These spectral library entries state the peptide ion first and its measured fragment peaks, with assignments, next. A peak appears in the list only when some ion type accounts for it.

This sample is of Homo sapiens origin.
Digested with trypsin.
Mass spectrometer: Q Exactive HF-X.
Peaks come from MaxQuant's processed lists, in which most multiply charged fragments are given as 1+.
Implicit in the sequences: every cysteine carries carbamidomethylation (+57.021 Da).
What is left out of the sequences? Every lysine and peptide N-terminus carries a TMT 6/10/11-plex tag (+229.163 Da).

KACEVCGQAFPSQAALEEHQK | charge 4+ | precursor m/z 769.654
101.071	80	imm Q
110.072	132	imm H
120.081	179	imm F
230.171	180	whole tag
295.141	85	int(PSQ-H2O)
313.151	117	int(PSQ)
346.119	42	int(CGQ)
376.277	233	y1
384.189	86	int(PSQA)
455.226	45	int(PSQAA)
487.309	62	y2-NH3
504.336	293	y2
641.395	324	y3
752.427	68	y4-H2O
881.471	45	y5-H2O
899.481	144	y5
919.546	101	a4
947.541	230	b4
1012.566	122	y6
1018.615	62	a5
1046.610	203	b5
1083.603	109	y7
1154.641	79	y8
1178.645	74	a6
1206.641	166	b6
1263.663	197	b7
1363.727	238	a8
1369.733	59	y10
1391.721	783	b8
1434.764	82	a9
1462.759	999	b9
1466.785	154	y11
1581.834	154	a10
1609.828	553	b10
1993.011	71	b14
Chance of being right: 99%

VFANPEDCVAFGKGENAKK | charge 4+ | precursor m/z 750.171
120.081	114	imm F
133.043	94	imm C(cam)
227.103	77	int(PE)
230.171	802	whole tag
301.245	204	a1
329.240	319	b1
342.131	190	int(PED)
376.277	140	y1
476.309	241	b2
547.346	293	b3
633.395	87	a4
661.390	789	b4
887.486	92	b6
918.616	84	y4
1002.513	246	b7
1104.682	141	y6
1162.545	71	b8
1518.963	333	y8
1666.032	395	y9
1737.069	593	y10
1836.132	124	y11
1996.168	355	y12
2111.198	207	y13
2337.292	445	y15
2997.674	999	parent
Chance of being right: 99%

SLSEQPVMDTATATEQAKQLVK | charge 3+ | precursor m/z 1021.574
230.171	999	whole tag
317.203	227	b1
376.277	464	y1
430.287	177	b2
443.197	83	int(PVMD)
475.345	150	y2
517.320	151	b3
588.430	98	y3
618.367	98	a4
646.362	374	b4
716.489	128	y4
746.426	137	a5
774.422	759	b5
871.475	95	b6
1073.748	129	y5
1144.785	168	y6
1216.612	129	b9
1272.843	155	y7
1401.892	99	y8
1502.935	137	y9
1573.974	138	y10
1675.021	123	y11
1847.108	192	y13
2093.172	103	y15
2289.296	270	y17
2399.336	75	y18-H2O
Chance of being right: 99%